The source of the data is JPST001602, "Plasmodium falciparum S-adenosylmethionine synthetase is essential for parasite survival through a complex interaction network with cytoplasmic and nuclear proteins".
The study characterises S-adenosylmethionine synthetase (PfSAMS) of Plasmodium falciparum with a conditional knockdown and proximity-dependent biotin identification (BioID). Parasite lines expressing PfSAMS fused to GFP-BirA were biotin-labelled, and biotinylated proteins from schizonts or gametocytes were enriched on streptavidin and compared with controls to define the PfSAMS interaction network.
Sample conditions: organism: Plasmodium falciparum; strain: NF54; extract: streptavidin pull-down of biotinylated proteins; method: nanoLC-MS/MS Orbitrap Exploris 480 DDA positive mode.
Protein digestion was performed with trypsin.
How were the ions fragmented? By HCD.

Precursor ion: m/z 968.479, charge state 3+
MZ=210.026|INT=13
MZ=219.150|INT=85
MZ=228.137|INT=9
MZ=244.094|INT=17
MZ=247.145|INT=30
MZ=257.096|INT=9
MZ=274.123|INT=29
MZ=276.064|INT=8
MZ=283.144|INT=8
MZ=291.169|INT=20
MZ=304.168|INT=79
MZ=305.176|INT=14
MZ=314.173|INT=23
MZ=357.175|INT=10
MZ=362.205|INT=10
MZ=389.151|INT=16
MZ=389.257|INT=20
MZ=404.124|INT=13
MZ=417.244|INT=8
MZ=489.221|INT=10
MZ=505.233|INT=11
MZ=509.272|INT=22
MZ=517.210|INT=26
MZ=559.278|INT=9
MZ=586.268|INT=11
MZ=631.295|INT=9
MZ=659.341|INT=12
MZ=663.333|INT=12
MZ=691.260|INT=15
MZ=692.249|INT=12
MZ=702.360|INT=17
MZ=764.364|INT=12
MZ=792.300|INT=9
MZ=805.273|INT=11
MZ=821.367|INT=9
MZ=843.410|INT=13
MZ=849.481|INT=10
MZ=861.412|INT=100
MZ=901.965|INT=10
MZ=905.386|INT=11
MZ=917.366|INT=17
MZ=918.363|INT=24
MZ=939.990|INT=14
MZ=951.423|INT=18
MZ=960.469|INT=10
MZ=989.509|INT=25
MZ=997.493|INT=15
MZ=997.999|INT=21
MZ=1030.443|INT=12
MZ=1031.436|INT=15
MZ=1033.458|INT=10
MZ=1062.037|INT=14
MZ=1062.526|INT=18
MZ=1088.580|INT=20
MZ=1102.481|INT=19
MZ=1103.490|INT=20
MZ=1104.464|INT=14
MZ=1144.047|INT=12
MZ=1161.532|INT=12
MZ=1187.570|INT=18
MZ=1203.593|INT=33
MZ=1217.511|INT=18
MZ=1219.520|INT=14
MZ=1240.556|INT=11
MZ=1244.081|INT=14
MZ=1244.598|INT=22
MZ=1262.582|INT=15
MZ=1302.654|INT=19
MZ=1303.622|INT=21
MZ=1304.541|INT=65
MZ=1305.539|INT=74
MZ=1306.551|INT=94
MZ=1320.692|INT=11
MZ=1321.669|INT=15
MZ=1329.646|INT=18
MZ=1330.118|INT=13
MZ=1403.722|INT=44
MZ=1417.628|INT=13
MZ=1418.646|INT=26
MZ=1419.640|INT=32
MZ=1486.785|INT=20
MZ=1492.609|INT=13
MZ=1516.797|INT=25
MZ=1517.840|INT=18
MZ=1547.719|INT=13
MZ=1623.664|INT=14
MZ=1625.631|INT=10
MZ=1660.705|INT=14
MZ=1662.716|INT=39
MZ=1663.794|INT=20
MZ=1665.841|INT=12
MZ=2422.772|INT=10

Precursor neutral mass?
The calculation (m/z − 1.00728) × 3 returns 2902.415 Da.

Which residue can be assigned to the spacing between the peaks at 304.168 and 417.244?
The two peaks differ by 113.076; this matches leucine or isoleucine (L/I), residue mass 113.084.

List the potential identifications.
FVGLNSYEDNTFITVDVKPGWSEGTK (firm, 99%)

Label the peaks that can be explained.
{"305.176": "y3", "764.364": "y7", "861.412": "y8", "989.509": "y9", "1088.580": "y10", "1203.593": "y11", "1302.654": "y12", "1403.722": "y13", "702.360": "y13++", "1516.797": "y14", "939.990": "y17++", "997.493": "y18++", "1062.037": "y19++", "1244.081": "y22++", "247.145": "b2", "304.168": "b3", "417.244": "b4", "1240.556": "b11", "843.410": "y8-H2O", "219.150": "a2", "389.257": "a4", "314.173": "VDV internal", "997.999": "y18++ 13C"}

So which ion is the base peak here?
m/z 861.412 is identified as y8, representing the last 8 residues (PGWSEGTK), charge 1+.

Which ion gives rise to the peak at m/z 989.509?
At m/z 989.509: y9, corresponding to the last 9 residues (KPGWSEGTK), charge 1+.

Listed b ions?
b2, b3, b4 and b11.

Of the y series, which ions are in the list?
y3, y7, y8, y9, y10, y11, y12, y13, y14, y17, y18, y19 and y22.